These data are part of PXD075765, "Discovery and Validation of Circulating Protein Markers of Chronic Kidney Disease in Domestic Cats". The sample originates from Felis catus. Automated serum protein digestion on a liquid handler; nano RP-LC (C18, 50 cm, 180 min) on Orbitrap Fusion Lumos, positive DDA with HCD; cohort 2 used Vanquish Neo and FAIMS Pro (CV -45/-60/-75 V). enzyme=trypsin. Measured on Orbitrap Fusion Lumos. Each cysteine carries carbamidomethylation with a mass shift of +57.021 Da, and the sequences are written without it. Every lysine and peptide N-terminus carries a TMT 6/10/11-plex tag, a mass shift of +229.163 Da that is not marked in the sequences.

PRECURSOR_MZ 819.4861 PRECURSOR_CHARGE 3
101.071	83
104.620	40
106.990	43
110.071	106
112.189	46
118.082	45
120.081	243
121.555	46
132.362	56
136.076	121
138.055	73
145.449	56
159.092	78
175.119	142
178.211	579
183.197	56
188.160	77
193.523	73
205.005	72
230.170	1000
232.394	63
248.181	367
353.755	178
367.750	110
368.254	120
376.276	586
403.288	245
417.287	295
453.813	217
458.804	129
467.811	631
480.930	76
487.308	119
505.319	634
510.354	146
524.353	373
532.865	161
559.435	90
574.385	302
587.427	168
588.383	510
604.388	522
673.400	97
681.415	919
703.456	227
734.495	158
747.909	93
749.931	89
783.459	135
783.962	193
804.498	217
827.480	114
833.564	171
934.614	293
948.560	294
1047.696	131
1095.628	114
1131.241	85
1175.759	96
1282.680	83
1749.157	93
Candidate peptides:
  KFVTIQADFGSTVVEK, probability 0.99
Formula: C105[13C]12H189N22[15N]3O31
Calculated monoisotopic mass: 2455.4295 Da
Error: +2.8 ppm
Cleavages seen: 14 of 15
From protein: Complement C3 (C3, A0ABI8ASK7)
Taxon: Felis catus
Observed mass: 2455.436 Da
Annotation:
376.276	y1+
505.319	y2+
604.388	y3+
703.456	y4+
804.498	y5+
948.560	y7+
1095.628	y8+
587.427	b1+
734.495	b2+
367.750	b2++
833.564	b3+
417.287	b3++
934.614	b4+
467.811	b4++
1047.696	b5+
524.353	b5++
1175.759	b6+
588.383	b6++
681.415	b8++
783.459	b10++
487.308	y2-H2O+
458.804	b4-H2O++
559.435	a1+
101.071	imm(Q)
120.081	imm(F)
230.170	intact tag
783.962	b10++ 13C